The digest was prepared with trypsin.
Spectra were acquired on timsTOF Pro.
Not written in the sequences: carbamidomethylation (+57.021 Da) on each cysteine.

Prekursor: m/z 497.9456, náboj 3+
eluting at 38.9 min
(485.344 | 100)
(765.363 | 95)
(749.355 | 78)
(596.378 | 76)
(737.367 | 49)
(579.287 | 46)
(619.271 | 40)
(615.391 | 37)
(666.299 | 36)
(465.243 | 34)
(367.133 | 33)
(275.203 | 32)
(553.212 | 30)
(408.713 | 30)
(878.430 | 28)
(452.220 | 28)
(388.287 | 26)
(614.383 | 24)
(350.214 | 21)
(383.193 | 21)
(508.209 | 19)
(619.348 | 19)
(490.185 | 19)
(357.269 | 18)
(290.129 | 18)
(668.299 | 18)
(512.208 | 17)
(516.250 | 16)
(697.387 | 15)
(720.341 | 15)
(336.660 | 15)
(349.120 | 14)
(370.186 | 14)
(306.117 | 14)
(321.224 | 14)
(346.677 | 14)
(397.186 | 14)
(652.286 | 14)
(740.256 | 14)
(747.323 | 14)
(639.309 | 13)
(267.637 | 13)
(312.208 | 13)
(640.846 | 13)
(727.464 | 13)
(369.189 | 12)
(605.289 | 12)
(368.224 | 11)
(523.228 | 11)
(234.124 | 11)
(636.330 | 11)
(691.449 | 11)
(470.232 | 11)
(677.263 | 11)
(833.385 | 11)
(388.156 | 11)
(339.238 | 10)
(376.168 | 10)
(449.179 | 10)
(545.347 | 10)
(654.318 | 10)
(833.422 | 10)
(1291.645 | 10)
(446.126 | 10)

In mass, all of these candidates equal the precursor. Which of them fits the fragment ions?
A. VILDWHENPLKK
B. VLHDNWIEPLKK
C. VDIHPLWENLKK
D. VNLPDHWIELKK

Best fit: B

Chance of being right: 0.99
Peak annotations: 275.20 is y2; 339.24 is internal PLK; 350.21 is b3; 367.13 is internal HDN; 383.19 is b6^2+; 388.29 is y3; 465.24 is b4; 485.34 is y4; 553.21 is internal HDNW; 579.29 is b5; 596.38 is y5-H2O; 614.38 is y5; 727.46 is y6; 737.37 is a6; 765.36 is b6; 878.43 is b7